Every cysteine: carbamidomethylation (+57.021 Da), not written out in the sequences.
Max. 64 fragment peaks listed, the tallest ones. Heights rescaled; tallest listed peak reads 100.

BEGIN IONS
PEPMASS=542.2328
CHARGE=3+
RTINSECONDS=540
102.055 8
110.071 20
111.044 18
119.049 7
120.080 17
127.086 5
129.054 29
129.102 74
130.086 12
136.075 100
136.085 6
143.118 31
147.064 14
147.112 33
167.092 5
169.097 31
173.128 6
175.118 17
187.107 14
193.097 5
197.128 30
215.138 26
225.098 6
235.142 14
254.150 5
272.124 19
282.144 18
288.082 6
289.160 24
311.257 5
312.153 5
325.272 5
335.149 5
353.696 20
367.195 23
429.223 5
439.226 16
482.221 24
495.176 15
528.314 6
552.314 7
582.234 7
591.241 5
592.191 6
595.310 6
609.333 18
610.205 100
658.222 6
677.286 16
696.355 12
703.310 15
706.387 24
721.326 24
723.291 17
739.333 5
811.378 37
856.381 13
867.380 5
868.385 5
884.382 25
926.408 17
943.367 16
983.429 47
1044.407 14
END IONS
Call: ELNSHTGYLS[+27.9949]CCR (probable, 90%)
Chemical formula: C65H101N21O24S2
Calculated mass: 1623.6770 Da
Error: -0.2 ppm
Cleavages seen: 9 of 12
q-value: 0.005
Protein: Guanine nucleotide-binding protein subunit beta (gpbA, P36408)
Location: 145-157
Protein's organism: Dictyostelium discoideum
Residues whose order the peaks leave open: E1-S4
Annotation:
102.055	a1
110.071	imm H
136.075	imm Y
175.118	y1
215.138	a2
335.149	y2
495.176	y3
582.234	y9-H2O++
591.241	y9++
592.191	y4-H2O
610.205	y4
721.326	b7-H2O
723.291	y5
739.333	b7
884.382	b8-H2O
943.367	y7
1044.407	y8

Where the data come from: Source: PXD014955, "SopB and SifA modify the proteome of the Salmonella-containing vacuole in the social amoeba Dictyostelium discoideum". Organisms in this study: Dictyostelium discoideum and Salmonella enterica subsp. enterica serovar Typhimurium str. 14028S. The sample: fraction: gel slice 7. Digestion was done with trypsin. Fragment spectra were generated by HCD and measured on Q Exactive.